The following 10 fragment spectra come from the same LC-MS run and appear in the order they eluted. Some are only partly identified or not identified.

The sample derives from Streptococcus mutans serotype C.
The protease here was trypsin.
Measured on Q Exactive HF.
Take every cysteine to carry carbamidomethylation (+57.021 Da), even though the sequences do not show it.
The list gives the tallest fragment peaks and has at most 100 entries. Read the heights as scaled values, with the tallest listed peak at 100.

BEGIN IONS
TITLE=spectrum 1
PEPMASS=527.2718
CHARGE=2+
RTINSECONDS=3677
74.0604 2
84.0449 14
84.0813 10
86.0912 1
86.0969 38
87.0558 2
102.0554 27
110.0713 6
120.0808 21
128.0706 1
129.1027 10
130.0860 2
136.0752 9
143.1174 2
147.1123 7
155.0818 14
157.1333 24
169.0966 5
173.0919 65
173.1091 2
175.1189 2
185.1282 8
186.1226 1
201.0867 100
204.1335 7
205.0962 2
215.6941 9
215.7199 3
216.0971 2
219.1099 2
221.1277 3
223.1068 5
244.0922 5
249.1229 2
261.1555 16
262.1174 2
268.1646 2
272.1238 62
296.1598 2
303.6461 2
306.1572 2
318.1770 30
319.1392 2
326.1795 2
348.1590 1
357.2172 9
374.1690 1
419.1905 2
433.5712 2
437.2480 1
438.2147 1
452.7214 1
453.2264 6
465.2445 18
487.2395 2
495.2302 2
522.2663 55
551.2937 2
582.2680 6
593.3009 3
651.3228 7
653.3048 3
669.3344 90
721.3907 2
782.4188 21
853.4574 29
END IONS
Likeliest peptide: AEAIFGFGGGK, 99%
Modified residues: none
Mass error: -0.0 ppm
Observed mass: 1052.529 Da
Stretches of unproven order: A1-E2
Peak identities: 84.0449 is Imm-E-H2O; 84.0813 is Imm-K-NH3; 86.0969 is Imm-L/I; 102.0554 is Imm-E; 120.0808 is Imm-F; 129.1027 is y1-H2O; 130.0860 is y1-NH3; 147.1123 is y1; 157.1333 is internal-AI-CO; 173.0919 is a2; 185.1282 is internal-AI; 186.1226 is y2-H2O; 201.0867 is b2; 204.1335 is y2; 205.0962 is internal-FG; 261.1555 is y3; 262.1174 is internal-GFG; 272.1238 is b3; 318.1770 is y4; 319.1392 is internal-GFGG; 465.2445 is y5; 522.2663 is y6; 669.3344 is y7; 782.4188 is y8; 853.4574 is y9
Probably mixed in: ISVHINDTHPAVAPAEFMR, 4+, precursor 527.02. Ions: 175.1189 is y1; 306.1572 is y2; 437.2480 is b4; 453.2264 is y3; 582.2680 is y4; 653.3048 is y5

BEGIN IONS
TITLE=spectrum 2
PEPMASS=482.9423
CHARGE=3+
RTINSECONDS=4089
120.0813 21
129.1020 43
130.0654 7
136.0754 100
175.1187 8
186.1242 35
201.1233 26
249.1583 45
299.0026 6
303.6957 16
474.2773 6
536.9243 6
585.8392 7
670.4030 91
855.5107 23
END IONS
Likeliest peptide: YLSDIGKPVWIR, 90%
Modified residues: none
Mass error: +1.4 ppm
Observed mass: 1445.805 Da
Stretches of unproven order: Y1-L2, S3-I5, G6-K7, P8-V9, W10-I11
Peak identities: 136.0754 is Imm-Y; 175.1187 is y1; 186.1242 is internal-GK; 201.1233 is internal-LS; 249.1583 is a2; 474.2773 is y3; 585.8392 is y10++; 670.4030 is y5; 855.5107 is y7

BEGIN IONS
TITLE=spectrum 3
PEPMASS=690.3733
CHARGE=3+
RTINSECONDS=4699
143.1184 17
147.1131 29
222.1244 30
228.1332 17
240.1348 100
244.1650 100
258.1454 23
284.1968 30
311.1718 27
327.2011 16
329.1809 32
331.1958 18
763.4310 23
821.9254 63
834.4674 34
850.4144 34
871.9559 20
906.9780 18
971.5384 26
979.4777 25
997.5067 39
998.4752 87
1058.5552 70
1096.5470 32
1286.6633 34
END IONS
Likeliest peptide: no peptide assigned
Observed mass: 2068.098 Da

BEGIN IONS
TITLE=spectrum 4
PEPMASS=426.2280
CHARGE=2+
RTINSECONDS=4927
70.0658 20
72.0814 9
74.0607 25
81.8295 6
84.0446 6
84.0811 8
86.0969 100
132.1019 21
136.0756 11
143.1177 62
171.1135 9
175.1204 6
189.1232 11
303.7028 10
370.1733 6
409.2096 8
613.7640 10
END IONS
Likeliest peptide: AVESYLGI, 40%; something unlisted, 60%
Observed mass: 850.441 Da
Peak identities: 72.0814 is Imm-V; 84.0446 is Imm-E-H2O; 86.0969 is Imm-L/I; 132.1019 is y1; 136.0756 is Imm-Y; 143.1177 is a2; 171.1135 is b2; 189.1232 is y2

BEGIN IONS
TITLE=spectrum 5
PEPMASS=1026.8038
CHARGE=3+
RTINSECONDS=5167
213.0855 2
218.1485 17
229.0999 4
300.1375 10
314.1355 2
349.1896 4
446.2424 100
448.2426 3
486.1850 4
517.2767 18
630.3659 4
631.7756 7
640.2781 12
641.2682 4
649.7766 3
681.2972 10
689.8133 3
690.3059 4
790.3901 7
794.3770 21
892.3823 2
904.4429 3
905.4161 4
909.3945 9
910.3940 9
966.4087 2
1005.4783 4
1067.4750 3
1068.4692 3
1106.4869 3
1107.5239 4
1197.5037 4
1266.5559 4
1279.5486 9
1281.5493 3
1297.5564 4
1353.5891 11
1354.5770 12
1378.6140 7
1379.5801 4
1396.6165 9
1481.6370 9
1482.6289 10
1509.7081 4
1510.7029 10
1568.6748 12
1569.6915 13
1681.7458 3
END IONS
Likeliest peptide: unassigned
Observed mass: 3077.390 Da

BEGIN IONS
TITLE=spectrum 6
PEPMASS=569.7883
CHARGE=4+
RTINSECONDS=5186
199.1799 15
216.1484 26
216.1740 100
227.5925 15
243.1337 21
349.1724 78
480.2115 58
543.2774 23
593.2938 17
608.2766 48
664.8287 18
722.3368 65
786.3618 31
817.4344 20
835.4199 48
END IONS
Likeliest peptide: KQEGDEVKEGDILLEIMSDK, 90%
Modified residues: none
Mass error: -0.5 ppm
Observed mass: 2275.124 Da
Stretches of unproven order: K1-V7, K8-D11, S18-K20
Peak identities: 243.1337 is internal-LE; 349.1724 is y3; 480.2115 is y4; 593.2938 is y5; 608.2766 is b11++; 722.3368 is y6; 786.3618 is b7; 835.4199 is y7

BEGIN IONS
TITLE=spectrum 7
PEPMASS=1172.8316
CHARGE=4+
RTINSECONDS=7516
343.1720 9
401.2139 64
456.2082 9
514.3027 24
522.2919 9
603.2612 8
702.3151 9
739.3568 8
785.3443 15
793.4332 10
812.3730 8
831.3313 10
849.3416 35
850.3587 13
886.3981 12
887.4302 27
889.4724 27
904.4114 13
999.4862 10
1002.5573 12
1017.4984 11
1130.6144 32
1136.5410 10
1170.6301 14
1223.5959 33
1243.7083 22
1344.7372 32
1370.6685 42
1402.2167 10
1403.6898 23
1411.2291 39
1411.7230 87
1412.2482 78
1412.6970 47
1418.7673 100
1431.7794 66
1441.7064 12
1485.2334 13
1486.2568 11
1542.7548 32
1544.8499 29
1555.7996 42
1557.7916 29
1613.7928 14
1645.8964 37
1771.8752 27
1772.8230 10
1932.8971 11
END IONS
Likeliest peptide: not identified
Observed mass: 4687.297 Da
Several fragments fit a peptide of similar m/z: TALGNDETLSTIQLDFLLPER, 2+, precursor 1173.61. Ions: 401.2139 is y3; 889.4724 is y7; 1002.5573 is y8; 1130.6144 is y9; 1243.7083 is y10; 1431.7794 is y12

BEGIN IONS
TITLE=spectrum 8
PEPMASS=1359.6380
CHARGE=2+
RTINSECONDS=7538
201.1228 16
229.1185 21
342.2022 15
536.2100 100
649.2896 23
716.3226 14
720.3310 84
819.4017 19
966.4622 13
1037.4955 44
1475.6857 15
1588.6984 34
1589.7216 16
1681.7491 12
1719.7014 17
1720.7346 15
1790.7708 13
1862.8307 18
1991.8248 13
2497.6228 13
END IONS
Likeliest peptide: DIIADSIEAAMGGHNADAFVAIGGCDK, 90%
Modified residues: only the fixed ones
Mass error: +7.0 ppm
Observed mass: 2717.261 Da
Stretches of unproven order: D1-I2, A4-A9, A10-M11, G12-D17, G23-K27
Peak identities: 201.1228 is a2; 229.1185 is b2; 342.2022 is b3; 536.2100 is y5; 649.2896 is y6; 720.3310 is y7; 819.4017 is y8; 966.4622 is y9; 1037.4955 is y10; 1588.6984 is y16; 1681.7491 is b17; 1790.7708 is y18

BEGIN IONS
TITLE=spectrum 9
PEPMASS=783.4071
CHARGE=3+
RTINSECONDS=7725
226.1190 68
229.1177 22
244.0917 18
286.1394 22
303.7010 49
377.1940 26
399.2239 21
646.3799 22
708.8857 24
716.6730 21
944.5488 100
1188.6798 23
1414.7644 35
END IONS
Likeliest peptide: LDGIYCPGHNFVEIVQLFVK, 60%; something unlisted, 40%
Observed mass: 2347.199 Da
Peak identities: 229.1177 is b2; 286.1394 is b3; 399.2239 is b4

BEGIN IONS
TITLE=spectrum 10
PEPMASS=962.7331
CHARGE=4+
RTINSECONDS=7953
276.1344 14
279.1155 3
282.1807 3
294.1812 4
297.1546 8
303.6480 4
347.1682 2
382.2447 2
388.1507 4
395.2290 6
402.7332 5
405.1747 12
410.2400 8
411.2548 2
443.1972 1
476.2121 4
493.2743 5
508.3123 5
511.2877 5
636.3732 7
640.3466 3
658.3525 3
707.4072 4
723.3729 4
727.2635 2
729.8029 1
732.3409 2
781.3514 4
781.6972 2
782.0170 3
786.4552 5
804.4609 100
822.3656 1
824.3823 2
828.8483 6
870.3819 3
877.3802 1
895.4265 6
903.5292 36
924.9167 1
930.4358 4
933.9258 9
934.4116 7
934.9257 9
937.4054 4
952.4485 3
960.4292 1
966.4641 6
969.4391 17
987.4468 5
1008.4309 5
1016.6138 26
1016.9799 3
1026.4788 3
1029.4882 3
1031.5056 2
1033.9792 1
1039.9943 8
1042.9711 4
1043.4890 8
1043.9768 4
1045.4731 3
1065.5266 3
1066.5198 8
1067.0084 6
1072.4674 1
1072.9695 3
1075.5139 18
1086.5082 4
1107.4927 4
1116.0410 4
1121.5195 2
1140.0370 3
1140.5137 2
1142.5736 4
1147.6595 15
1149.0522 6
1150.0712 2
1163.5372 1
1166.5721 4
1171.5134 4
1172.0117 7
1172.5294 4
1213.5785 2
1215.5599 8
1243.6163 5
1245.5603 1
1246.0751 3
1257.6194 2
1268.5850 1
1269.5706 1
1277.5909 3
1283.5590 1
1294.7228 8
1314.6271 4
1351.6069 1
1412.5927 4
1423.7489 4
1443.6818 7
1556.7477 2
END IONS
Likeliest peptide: no confident match
Observed mass: 3846.903 Da